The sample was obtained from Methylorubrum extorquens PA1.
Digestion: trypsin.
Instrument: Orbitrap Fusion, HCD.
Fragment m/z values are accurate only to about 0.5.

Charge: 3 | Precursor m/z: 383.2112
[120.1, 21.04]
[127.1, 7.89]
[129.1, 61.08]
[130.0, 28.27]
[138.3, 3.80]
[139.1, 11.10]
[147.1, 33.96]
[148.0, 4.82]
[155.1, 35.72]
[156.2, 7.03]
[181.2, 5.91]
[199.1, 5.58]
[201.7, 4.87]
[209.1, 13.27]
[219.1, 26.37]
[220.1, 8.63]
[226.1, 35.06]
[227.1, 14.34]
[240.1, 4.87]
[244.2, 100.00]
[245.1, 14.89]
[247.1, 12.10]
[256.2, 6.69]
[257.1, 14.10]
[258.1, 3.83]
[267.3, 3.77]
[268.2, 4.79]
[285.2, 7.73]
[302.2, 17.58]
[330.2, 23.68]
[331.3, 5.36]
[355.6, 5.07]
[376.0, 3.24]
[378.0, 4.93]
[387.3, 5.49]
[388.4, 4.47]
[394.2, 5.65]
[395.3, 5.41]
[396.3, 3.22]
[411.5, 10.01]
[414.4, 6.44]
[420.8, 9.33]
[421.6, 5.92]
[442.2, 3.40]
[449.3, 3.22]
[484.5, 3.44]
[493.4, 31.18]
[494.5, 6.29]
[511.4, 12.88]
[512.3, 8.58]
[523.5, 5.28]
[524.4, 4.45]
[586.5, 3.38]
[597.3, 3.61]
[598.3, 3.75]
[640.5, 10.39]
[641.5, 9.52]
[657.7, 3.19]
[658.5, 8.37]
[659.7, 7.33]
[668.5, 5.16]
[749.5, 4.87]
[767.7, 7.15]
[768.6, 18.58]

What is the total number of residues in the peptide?
It has 10 residues.

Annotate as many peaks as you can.
m/z 147.1: y1 +K
m/z 244.2: y2 +P
m/z 247.1: b2 +M(+15.99)V
m/z 394.2: b3 +F
m/z 129.1: y1-H2O
m/z 226.1: y2-H2O
m/z 219.1: a2
m/z 120.1: imm. F

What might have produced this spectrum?
M(+15.99)VFPGIKDPK (confident)

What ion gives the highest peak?
At m/z 244.2: y2, corresponding to the last 2 residues (PK), charge 1+.

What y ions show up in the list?
y1 and y2.

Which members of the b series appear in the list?
b2 and b3.